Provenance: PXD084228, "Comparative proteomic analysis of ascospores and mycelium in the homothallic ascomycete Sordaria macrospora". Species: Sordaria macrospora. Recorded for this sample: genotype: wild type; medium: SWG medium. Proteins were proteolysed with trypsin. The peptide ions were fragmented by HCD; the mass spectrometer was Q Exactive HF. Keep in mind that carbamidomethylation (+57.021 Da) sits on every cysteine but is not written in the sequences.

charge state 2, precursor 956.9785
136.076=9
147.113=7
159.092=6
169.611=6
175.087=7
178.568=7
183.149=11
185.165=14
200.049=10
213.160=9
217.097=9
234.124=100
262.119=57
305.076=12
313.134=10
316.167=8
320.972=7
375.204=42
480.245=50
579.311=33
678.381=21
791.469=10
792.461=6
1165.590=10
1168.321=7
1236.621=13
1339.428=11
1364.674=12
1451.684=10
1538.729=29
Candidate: NFISSGAADCVLVVGFEK 0.99
Calculated mass: 1911.9400 Da
Precursor error: +1.3 ppm
Backbone bonds with an ion: 10 of 17
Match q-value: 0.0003
Source protein: propanoyl-CoA C-acyltransferase (SMACR_08249, A0A8S8ZMG0)
Location: 98-115
Organism: Sordaria macrospora
Peak annotations:
  147.113 y(1)
  185.165 int. VL-CO
  213.160 int. VL
  234.124 a(2)
  262.119 b(2)
  375.204 b(3)
  480.245 y(4)
  579.311 y(5)
  678.381 y(6)
  791.469 y(7)
  1165.590 y(10)
  1236.621 y(11)
  1364.674 y(13)
  1538.729 y(15)